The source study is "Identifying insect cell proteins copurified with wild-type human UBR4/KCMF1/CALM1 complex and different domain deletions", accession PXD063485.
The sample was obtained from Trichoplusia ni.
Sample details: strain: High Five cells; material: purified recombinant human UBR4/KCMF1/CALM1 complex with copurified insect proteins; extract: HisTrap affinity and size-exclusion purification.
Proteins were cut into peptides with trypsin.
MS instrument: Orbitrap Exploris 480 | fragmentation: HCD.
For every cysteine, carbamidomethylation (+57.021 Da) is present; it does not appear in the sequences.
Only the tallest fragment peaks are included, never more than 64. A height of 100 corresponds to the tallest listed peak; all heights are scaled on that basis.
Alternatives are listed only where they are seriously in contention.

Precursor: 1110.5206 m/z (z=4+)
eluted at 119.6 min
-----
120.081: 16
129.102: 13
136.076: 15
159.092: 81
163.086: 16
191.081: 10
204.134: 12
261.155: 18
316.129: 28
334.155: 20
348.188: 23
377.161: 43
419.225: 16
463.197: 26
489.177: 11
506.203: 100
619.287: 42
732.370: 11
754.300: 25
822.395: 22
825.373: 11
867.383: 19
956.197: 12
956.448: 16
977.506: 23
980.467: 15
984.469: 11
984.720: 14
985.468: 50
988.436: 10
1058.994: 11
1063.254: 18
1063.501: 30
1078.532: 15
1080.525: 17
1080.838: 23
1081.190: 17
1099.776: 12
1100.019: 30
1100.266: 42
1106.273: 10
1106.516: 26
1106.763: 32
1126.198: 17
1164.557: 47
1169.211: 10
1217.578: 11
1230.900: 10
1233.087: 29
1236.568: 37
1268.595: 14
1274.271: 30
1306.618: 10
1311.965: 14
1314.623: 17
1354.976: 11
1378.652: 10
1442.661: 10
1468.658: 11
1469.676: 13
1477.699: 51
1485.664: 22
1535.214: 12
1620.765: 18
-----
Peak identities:
120.081	imm. F
129.102	y1-H2O
136.076	imm. Y
159.092	imm. W
163.086	a1
191.081	b1
204.134	y2
261.155	y3
316.129	int(WE)
348.188	y4
377.161	b2
419.225	y5
506.203	b3
619.287	b4
732.370	b5
822.395	y22+++
825.373	y8
977.506	y17++
985.468	y27+++
988.436	y9
1078.532	y19++
1126.198	y31+++
1164.557	y21++
1169.211	y32+++
1233.087	y22++
1236.568	y34+++
1274.271	y35+++
1311.965	y36+++
1314.623	y12
1354.976	y37+++
1378.652	y25++
1477.699	y27++
1485.664	b12
1535.214	y28++
Possible peptides:
1) (carb)-FWEIISDEHGIDPTGAYHGDSDLQLERINVYYNEASGGK | 0.85
2) something else | 0.15
Mods: carbamylation on the N-terminus
Molecular formula: C196H284N52O67
Theoretical neutral mass: 4438.0414 Da
Bond coverage: 21 of 38
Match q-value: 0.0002